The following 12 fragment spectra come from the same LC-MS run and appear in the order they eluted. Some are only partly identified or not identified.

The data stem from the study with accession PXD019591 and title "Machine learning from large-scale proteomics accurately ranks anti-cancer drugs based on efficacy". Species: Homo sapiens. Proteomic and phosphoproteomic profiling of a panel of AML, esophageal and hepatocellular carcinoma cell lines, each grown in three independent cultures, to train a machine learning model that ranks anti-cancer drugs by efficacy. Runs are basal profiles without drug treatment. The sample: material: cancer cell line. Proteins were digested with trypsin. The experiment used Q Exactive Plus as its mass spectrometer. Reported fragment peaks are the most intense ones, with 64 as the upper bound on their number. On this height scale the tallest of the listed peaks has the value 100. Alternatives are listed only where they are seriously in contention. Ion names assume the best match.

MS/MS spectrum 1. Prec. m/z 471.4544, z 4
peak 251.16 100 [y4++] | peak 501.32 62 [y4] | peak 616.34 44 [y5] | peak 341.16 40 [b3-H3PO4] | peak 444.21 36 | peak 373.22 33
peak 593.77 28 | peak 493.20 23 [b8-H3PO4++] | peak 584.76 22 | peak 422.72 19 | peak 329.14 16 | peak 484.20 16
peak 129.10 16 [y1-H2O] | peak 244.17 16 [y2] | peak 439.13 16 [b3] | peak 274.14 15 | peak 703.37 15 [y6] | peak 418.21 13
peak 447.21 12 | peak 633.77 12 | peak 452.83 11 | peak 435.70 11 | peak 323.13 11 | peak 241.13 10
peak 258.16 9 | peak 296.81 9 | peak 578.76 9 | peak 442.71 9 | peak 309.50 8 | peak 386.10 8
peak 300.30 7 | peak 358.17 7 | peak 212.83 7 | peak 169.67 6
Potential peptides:
1. DRS(ph)PHRSS(ph)PSDTRPK: 0.65
2. DRS(ph)PHRS(ph)SPSDTRPK: 0.20
Organism: Homo sapiens

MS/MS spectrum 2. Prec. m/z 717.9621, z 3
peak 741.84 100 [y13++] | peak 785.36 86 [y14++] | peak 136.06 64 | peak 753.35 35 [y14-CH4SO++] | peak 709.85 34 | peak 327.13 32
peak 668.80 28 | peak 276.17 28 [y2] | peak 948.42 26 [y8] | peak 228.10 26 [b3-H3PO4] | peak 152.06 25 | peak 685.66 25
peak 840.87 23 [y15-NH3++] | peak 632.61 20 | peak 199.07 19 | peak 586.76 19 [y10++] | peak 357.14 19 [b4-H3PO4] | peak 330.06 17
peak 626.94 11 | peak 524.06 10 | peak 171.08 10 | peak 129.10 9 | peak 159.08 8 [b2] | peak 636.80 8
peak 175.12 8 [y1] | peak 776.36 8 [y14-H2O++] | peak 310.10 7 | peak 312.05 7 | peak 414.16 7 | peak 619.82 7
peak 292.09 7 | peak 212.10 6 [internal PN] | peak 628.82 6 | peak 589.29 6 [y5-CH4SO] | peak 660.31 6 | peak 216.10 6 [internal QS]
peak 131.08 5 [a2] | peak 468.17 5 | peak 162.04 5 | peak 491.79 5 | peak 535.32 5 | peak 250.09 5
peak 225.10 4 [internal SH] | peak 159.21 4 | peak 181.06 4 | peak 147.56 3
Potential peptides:
1. SAS(ph)EQSPNVSHSAHM(ox)TETR: 0.80
2. SASEQS(ph)PNVSHSAHM(ox)TETR: 0.10
3. S(ph)ASEQSPNVSHSAHM(ox)TETR: 0.05
Organism: Homo sapiens

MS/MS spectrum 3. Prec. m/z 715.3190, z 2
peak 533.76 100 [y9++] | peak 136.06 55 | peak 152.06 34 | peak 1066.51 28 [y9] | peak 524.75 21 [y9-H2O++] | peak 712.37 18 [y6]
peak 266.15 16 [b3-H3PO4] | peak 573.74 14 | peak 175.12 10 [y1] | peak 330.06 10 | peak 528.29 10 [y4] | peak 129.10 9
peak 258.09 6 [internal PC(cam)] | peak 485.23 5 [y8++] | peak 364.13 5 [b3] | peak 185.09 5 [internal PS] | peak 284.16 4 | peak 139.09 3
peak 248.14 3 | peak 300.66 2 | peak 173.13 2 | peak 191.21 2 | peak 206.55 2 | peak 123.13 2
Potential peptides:
1. S(ph)PVPPC(cam)PSPQQR: 0.90
Chemical formula: C57H93N18O21PS
Calculated mass: 1428.6221 Da
Error: +0.9 ppm
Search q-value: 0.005
Organism: Homo sapiens
Order not fixed by the main ion series: S1-V3, P5-C6, P7-S8, P9-Q11

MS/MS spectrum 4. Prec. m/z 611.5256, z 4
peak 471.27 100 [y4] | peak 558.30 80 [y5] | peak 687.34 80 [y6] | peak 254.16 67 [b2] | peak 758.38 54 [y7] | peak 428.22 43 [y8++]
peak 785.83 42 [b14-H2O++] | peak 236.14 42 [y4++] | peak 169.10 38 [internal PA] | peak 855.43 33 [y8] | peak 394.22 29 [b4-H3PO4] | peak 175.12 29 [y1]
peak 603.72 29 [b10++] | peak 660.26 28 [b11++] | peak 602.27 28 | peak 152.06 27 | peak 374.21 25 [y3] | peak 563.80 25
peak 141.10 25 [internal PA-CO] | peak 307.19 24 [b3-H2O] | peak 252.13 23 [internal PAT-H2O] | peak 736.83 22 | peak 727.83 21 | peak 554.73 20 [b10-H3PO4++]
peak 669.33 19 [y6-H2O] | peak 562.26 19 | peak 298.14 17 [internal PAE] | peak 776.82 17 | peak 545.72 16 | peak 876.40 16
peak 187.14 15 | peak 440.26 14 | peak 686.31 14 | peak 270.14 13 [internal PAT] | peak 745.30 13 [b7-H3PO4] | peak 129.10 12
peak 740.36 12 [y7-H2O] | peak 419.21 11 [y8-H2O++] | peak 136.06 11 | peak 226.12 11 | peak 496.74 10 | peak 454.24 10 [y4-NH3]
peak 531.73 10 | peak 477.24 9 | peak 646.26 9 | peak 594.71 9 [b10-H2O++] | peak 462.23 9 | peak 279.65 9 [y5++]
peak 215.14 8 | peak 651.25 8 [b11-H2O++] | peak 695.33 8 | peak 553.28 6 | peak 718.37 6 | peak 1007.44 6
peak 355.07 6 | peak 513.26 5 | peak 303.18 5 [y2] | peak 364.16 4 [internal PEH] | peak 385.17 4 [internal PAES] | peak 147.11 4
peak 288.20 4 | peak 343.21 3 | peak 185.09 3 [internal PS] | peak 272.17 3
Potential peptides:
1. RPAS(ph)PSS(ph)PEHLPATPAESPAQR: 0.70
2. RPAS(ph)PS(ph)SPEHLPATPAESPAQR: 0.20
3. RPASPS(ph)S(ph)PEHLPATPAESPAQR: 0.10
Organism: Homo sapiens

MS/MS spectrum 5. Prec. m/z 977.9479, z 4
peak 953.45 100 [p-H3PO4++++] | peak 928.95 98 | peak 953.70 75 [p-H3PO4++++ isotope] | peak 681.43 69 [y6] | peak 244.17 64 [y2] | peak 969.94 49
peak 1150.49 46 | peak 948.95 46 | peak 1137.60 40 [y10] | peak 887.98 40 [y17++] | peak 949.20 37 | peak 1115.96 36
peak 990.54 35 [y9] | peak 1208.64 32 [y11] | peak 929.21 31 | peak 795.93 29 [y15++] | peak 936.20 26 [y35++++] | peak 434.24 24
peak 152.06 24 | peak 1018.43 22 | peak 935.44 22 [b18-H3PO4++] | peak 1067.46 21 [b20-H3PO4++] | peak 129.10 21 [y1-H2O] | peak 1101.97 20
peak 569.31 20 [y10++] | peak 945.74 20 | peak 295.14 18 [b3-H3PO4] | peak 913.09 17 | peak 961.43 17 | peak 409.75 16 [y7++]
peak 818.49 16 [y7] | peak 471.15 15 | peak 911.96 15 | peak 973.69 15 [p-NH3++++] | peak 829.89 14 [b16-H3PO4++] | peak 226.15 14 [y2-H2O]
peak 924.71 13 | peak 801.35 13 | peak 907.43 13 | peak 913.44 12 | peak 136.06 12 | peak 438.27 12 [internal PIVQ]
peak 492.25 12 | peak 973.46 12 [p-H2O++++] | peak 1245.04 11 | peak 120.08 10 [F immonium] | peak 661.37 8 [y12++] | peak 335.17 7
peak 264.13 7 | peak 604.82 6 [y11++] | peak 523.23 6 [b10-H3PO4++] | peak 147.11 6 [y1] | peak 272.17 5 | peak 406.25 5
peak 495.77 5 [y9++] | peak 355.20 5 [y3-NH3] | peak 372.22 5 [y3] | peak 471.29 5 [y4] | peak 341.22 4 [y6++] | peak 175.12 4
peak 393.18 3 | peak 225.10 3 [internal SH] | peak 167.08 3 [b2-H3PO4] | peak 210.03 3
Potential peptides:
1. S(ph)PQNSHSHSTPSSSVRPNS(ph)PSPTALAFGDHPIVQPK: 0.55
2. SPQNSHSHST(ph)PSSSVRPNS(ph)PSPTALAFGDHPIVQPK: 0.10
3. SPQNSHS(ph)HSTPSSSVRPNS(ph)PSPTALAFGDHPIVQPK: 0.05
4. SPQNSHSHS(ph)TPSSSVRPNS(ph)PSPTALAFGDHPIVQPK: 0.05

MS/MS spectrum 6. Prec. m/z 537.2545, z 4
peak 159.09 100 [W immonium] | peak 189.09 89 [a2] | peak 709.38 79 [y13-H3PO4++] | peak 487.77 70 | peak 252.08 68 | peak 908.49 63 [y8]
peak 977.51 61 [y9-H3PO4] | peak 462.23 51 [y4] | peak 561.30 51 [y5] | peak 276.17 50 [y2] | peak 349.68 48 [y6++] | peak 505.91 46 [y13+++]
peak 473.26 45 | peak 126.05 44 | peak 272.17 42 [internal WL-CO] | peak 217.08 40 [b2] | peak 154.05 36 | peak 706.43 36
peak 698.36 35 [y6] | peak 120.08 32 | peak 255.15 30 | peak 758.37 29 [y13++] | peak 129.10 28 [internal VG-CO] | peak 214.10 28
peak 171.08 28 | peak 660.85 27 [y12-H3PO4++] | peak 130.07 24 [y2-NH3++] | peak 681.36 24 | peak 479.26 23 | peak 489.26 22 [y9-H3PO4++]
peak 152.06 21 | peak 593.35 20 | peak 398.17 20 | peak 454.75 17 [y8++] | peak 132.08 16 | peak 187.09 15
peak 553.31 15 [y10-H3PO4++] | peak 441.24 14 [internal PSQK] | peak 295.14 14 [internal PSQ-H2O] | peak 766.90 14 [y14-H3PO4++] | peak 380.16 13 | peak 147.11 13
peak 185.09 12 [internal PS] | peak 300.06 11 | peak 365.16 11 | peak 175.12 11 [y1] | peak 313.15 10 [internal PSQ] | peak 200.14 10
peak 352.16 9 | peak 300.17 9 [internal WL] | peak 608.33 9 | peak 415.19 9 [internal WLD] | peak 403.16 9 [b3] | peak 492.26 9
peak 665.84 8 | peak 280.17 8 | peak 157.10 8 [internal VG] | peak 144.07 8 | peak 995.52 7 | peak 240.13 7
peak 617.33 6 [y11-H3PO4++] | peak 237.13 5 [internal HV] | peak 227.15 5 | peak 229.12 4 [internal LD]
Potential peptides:
1. SEWLDPSQKS(ph)PLHVGETR: 0.99
Chemical formula: C90H141N26O33P
Calculated mass: 2144.9892 Da
Error: -0.1 ppm
Organism: Homo sapiens
Order not fixed by the main ion series: S1-E2, L4-D5, P6-S10, P11-L12, G15-E16

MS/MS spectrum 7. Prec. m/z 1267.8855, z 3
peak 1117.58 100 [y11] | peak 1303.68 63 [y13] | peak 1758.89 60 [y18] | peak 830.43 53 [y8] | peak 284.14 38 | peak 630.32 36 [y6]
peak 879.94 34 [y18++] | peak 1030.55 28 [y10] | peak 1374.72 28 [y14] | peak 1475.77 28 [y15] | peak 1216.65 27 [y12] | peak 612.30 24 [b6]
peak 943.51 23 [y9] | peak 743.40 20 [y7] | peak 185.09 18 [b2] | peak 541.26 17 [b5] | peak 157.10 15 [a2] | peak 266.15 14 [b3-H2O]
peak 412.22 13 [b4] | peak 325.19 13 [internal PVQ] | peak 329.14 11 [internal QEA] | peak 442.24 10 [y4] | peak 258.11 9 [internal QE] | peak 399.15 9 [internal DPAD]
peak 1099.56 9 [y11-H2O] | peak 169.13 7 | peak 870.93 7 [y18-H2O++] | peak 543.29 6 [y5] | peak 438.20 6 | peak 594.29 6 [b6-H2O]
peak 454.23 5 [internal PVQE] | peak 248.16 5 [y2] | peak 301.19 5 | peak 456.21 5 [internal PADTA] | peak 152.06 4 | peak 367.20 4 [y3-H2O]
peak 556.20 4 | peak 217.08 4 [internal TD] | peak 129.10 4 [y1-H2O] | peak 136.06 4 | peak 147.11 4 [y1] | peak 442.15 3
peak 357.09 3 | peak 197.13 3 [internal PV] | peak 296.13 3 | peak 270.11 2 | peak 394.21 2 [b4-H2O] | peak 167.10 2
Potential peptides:
1. SPVQEASSATDTDTNS(ph)QEDPADTASVSSLSLSTGHTK: 0.25
2. SPVQEASS(ph)ATDTDTNSQEDPADTASVSSLSLSTGHTK: 0.20
3. SPVQEASSATDT(ph)DTNSQEDPADTASVSSLSLSTGHTK: 0.15
4. SPVQEASSAT(ph)DTDTNSQEDPADTASVSSLSLSTGHTK: 0.15

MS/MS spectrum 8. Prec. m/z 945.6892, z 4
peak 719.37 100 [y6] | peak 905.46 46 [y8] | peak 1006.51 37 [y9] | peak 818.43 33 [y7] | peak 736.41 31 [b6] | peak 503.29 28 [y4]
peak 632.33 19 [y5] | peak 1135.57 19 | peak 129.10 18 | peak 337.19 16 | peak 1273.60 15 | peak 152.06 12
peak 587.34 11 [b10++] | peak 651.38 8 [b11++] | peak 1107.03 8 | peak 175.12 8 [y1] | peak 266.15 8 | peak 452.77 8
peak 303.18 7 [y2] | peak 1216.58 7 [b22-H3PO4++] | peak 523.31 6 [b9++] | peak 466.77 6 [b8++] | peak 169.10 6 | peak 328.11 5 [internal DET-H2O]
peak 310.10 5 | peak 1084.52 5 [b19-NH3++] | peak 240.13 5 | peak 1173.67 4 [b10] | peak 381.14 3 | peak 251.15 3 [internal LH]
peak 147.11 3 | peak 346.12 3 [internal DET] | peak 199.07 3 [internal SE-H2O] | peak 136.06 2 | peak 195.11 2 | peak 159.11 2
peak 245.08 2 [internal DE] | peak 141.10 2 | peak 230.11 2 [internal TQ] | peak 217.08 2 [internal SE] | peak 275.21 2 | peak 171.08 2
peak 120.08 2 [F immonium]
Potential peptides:
1. KTQQLHPVLQKPSVFGNDS(ph)DDDDETSVSESLQR: 0.45
2. KTQQLHPVLQKPS(ph)VFGNDSDDDDETSVSESLQR: 0.45
Organism: Homo sapiens

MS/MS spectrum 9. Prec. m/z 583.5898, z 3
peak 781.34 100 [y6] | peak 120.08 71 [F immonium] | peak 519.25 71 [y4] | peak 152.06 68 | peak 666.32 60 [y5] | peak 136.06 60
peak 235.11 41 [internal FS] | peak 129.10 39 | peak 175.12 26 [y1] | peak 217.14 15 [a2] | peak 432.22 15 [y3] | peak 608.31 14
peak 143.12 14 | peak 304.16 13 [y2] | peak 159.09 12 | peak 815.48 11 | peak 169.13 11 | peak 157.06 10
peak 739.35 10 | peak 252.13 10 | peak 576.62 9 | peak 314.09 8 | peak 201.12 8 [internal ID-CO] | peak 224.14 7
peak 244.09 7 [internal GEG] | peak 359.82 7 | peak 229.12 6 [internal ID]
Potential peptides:
1. IMSS(ph)IGEGIDFSQER: 0.45
2. IMS(ph)SIGEGIDFSQER: 0.45
Organism: Homo sapiens

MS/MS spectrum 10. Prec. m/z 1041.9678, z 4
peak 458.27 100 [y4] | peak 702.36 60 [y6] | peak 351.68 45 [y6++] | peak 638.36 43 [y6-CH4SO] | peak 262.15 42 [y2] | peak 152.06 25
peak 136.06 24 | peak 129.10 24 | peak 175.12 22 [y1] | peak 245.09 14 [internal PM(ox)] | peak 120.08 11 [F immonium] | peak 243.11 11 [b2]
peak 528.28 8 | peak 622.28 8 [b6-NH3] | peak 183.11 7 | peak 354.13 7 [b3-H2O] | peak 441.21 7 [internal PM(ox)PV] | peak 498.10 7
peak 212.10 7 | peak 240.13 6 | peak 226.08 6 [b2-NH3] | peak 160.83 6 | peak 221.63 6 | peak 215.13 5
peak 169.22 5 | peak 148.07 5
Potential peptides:
1. QNEPGLQTEDVQKPPLQMDNSVFLDDDS(ph)NQPM(ox)PVSR: 0.25
2. QNEPGLQTEDVQKPPLQMDNS(ph)VFLDDDSNQPM(ox)PVSR: 0.20
3. QNEPGLQT(ph)EDVQKPPLQMDNSVFLDDDSNQPM(ox)PVSR: 0.10

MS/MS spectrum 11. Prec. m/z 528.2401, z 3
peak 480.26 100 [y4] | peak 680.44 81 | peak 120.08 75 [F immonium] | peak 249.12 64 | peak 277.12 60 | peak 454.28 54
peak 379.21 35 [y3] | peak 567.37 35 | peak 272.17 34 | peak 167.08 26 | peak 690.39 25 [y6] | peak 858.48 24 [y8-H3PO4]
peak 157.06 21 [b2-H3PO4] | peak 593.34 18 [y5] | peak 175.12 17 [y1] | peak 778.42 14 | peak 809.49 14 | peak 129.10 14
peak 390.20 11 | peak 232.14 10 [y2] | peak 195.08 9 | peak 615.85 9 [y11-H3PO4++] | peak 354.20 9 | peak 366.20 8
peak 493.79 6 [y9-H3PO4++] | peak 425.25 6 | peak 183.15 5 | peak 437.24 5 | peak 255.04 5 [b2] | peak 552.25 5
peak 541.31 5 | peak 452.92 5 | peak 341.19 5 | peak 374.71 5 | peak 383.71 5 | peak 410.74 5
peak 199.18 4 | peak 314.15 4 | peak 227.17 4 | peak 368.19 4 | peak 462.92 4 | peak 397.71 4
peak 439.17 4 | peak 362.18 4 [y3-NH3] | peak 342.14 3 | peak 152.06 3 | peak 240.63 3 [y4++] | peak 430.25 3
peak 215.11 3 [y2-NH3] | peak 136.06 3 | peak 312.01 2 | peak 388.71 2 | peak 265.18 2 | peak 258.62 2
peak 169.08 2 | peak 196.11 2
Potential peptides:
1. SS(ph)PFKVS(ph)PLTFGR: 0.85
2. S(ph)SPFKVS(ph)PLTFGR: 0.15
Chemical formula: C66H105N17O24P2
Calculated mass: 1581.6994 Da
Error: -0.6 ppm
Organism: Homo sapiens
Order not fixed by the main ion series: S1-S2, P3-S7

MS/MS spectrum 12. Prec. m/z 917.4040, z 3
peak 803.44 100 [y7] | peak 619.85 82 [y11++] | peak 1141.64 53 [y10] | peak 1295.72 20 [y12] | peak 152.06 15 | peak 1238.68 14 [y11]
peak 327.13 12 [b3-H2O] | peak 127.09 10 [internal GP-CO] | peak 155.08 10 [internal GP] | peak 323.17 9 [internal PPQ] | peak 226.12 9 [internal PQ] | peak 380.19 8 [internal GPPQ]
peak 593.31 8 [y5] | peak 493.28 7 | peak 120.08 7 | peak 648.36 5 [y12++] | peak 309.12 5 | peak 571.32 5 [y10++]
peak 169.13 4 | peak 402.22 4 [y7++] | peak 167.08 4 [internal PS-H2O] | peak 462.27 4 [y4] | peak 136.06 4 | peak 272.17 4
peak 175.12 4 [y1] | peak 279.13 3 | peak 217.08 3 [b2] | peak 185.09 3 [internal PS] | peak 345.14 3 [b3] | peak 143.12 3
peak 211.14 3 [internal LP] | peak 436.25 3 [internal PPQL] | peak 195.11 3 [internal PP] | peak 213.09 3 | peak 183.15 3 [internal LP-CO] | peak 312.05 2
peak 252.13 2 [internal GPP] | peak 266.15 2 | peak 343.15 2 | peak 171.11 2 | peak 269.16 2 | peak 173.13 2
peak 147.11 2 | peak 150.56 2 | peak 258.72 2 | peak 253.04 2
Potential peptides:
1. ESQMT(ph)PSHGGS(ph)PVGPPQLPIMSSLR: 0.70
2. ESQMTPS(ph)HGGS(ph)PVGPPQLPIMSSLR: 0.10
3. ESQMT(ph)PS(ph)HGGSPVGPPQLPIMSSLR: 0.05
Organism: Homo sapiens